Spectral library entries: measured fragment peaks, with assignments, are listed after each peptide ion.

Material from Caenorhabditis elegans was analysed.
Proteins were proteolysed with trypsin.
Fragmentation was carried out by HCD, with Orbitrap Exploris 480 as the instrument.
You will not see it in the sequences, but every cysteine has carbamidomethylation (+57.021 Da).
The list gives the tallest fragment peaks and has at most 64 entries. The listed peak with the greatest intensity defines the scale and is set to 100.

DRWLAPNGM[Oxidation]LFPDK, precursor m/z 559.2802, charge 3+
120.08	26 imm(F)
129.10	21 y1-H2O
130.09	9 y1-NH3
132.81	8
136.07	75
141.10	9
147.11	36 y1
161.90	8
175.12	19
207.11	27
212.10	14
221.83	8
235.11	43
242.15	35
255.11	10 b2-NH3
260.19	9
261.16	29
262.14	14 y2
269.12	14 PNG internal
272.15	30
278.11	15
300.17	10
313.19	13
323.30	8
326.18	8
341.18	8 y3-H2O
344.21	9
348.19	13
359.19	77 y3
376.23	11
414.24	38
420.21	10
424.29	7
447.23	13
458.21	14 b3
476.24	8
477.25	15
506.26	33 y4
509.24	17 y9-NH3^2+
517.75	25 y9^2+
527.33	56
529.25	13 b9^2+
532.28	12
534.27	12
543.30	18 a4
571.30	55 b4
587.33	8
613.33	8
614.34	26 a5
615.34	16
619.34	18 y5
640.42	36
641.41	76
642.32	100 b5
647.34	15
766.41	14
768.48	16
769.47	47
823.40	9 y7
882.55	26
910.45	10 b8
928.47	12
929.47	13
1040.52	8
Reliability: 99%

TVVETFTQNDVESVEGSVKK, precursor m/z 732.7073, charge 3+
120.08	22 imm(F)
128.11	3
129.10	13 y1-H2O
136.08	25
147.11	5 y1
173.13	100 a2
175.12	3
201.12	70 b2
221.13	7 TF-CO internal
229.12	14 VE internal
230.11	4 TQ internal
233.16	19
248.16	5
249.12	3 TF internal
261.16	10
272.17	8
275.21	6 y2
300.19	8 b3
312.15	4 VET-H2O internal
330.17	7 VET internal
376.18	13
458.29	14
485.27	4
518.33	9 y5
531.29	3 y10^2+
614.38	15
647.37	8 y6
653.37	30
685.42	10
701.34	5 y13-NH3^2+
710.35	3
715.35	4
746.44	5 y7
751.86	3 y14-NH3^2+
760.38	15 y14^2+
768.40	10
833.47	12 y8
833.91	11 y15^2+
834.43	10
875.93	5 y16-NH3^2+
884.44	19 y16^2+
927.90	10
928.41	26
939.96	6 y17-H2O^2+
940.45	6 y17-NH3^2+
948.95	12 y17^2+
962.51	19 y9
984.45	4
984.94	5
989.47	3 y18-H2O^2+
990.48	5
998.49	19 y18^2+
1009.46	4
1032.95	4
1041.46	13
1061.59	7 y10
1091.48	12
1176.61	7 y11
1206.51	26
1290.65	18 y12
1401.68	4 y13-NH3
1418.72	4 y13
1419.70	5
1519.75	9 y14
Reliability: 99%

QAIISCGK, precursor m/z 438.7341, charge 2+
120.08	43
129.10	100 y1-H2O
130.09	19 y1-NH3
136.07	36
143.08	10
147.11	35 y1
157.13	26
159.09	8
161.09	13
166.05	9
171.08	8
175.12	39
183.08	33 b2-NH3
185.13	11
189.09	10
200.10	60 b2
256.13	10
275.21	10
311.16	16
335.20	10
356.19	9
358.20	11
365.20	29
382.21	24
394.21	11
398.25	73
412.71	12
421.21	9
421.72	15
422.20	22
430.73	11
451.20	13 y4
475.32	12
483.34	24
490.30	20
500.28	18
511.33	61
534.25	11
535.25	13
536.24	10
548.30	8
554.38	9
564.28	34 y5
572.34	19
577.33	63
582.37	32
586.34	8
604.36	20
613.37	46
614.36	10
647.34	10
648.34	11
660.35	8
669.39	9
677.36	55 y6
688.34	9
710.42	10
715.39	14
729.38	20
732.42	14
765.40	17
788.40	10
825.40	8
854.53	10
Reliability: 90%

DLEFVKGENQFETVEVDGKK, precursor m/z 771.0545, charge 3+
120.08	58 imm(F)
129.10	23 y1-H2O
147.11	9 y1
173.13	4
183.11	4
186.12	5 KG internal
201.12	100 a2
229.12	50 b2
249.12	4 EF-CO internal
277.12	8 EF internal
281.11	4
329.13	4
332.23	15 y3
358.16	31 b3
438.24	4 y8^2+
447.25	12 y4
493.76	6 y9-H2O^2+
505.22	16 b4
506.24	4
525.26	6
546.33	12 y5
547.32	6
557.26	7
576.30	4 y10^2+
576.79	4
580.78	9 b10^2+
604.30	7 b5
631.81	5 y11-NH3^2+
656.32	4
675.36	32 y6
692.37	6
704.34	4
760.36	4 b13-H2O^2+
774.43	20 y7
775.42	7
790.38	6 y14^2+
803.40	8
805.38	3
821.41	6
833.38	5
854.43	16 y15^2+
875.48	42 y8
903.96	8 y16^2+
911.37	4
918.45	7 b8
932.44	7
968.99	7 y17-NH3^2+
969.49	10 y17-NH3^2+ isotope
977.50	11 y17^2+
978.00	16 y17^2+ isotope
986.50	8 y9-H2O
1004.52	38 y9
1016.45	6
1032.50	12 b9
1033.01	5 y18-H2O^2+
1033.50	12 y18-NH3^2+
1042.01	19 y18^2+
1042.52	17
1143.52	4 b10-NH3
1151.59	19 y10
1160.55	14 b10
1290.62	4
1579.74	4 y14
1979.73	3
Reliability: 99%

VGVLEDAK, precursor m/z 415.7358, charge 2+
120.06	13
120.08	46
127.05	14
129.10	49 a2
130.08	14 y1-NH3
136.07	12
143.08	14
143.12	19
147.11	53 y1
157.10	27 b2
159.08	25
159.11	24
171.11	17
172.07	15
175.12	39
185.16	14
187.07	16
197.13	48
200.07	12
201.12	49 y2-NH3
204.13	45
215.14	40
218.15	25 y2
233.16	21
288.21	13
289.16	15
323.17	18
333.18	13 y3
340.15	18
359.18	14
398.21	23
402.24	26
403.23	13
462.22	23 y4
473.28	33
473.80	12
474.26	28
504.27	16
544.34	12
575.31	46 y5
588.31	67
602.33	30
674.37	29 y6
731.39	100 y7
Reliability: 99%

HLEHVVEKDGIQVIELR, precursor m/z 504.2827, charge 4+
120.08	13
129.10	16
136.08	11
143.12	8
175.12	21 y1
183.11	15
200.14	83
207.11	53
228.13	39
235.11	20
245.13	17
251.15	15 b2
259.13	25 b4^2+
288.20	43 y2
297.16	14
308.66	14 b5^2+
322.14	7
343.69	30
358.20	8 b6^2+
362.18	9 b3-H2O
370.23	11 y6-H2O^2+
378.20	9
380.19	11 b3
387.21	13
408.18	11
410.56	53
417.24	41 y3
419.21	12
425.56	9
425.90	16
441.56	8
447.57	7
448.25	15
462.58	9 b12^3+
480.59	9
489.26	8 a4
490.26	19
500.03	8 prec-NH3^4+
500.27	12
517.25	39 b4
530.33	76 y4
572.79	11 b10^2+
589.33	9
595.32	33
599.80	11
615.34	14
616.32	15 b5
628.30	28
629.40	64 y5
686.38	33
693.36	14 b12^2+
694.38	25
699.90	13 y12^2+
715.38	8 b6
740.42	19 y6-NH3
741.44	10
746.40	7
757.46	29 y6
773.42	38
781.41	100
844.43	9 b7
904.49	11
905.47	7
1042.58	10 y9
Reliability: 99%